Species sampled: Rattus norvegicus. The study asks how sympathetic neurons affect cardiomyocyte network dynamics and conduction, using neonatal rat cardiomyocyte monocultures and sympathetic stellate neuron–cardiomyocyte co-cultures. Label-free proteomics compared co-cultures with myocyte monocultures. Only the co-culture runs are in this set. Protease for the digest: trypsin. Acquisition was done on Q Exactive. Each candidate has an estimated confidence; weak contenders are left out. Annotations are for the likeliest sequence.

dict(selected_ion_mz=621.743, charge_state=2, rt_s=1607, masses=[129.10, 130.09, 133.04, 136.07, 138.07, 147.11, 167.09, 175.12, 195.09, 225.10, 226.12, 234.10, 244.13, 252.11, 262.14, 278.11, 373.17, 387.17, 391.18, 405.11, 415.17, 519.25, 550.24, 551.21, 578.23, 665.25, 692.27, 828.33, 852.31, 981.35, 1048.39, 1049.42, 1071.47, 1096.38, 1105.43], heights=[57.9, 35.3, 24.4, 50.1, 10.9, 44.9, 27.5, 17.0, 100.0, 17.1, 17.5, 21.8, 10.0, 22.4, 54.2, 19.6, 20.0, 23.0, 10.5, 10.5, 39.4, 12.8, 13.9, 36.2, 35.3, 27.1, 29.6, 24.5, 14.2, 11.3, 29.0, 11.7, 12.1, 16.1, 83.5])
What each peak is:
m/z 129.10: y1-H2O
m/z 130.09: y1-NH3
m/z 133.04: imm C(cam)
m/z 136.07: imm Y
m/z 147.11: y1
m/z 167.09: a2
m/z 195.09: b2
m/z 234.10: b3-H2O
m/z 244.13: y2-H2O
m/z 252.11: b3
m/z 262.14: y2
m/z 278.11: YN internal
m/z 373.17: y3-H2O
m/z 387.17: a4
m/z 391.18: y3
m/z 405.11: C(+57.02)ED internal
m/z 415.17: b4
m/z 550.24: a5
m/z 551.21: y4
m/z 578.23: b5
m/z 665.25: y5
m/z 692.27: b6
m/z 828.33: y6
m/z 852.31: b7
m/z 981.35: b8
m/z 1048.39: y8
m/z 1096.38: b9
m/z 1105.43: y9
Top hit: HGGYYNC(+57.02)EDK (confidence 0.99)
Modifications: carbamidomethylation on C7
Molecular formula: C52H71N15O19S
Calculated mass: 1241.4771 Da
Explained intensity: 90%
Cleavages seen: 9 of 9
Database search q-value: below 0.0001
Species: Rattus norvegicus
Order not shown by the fragments: none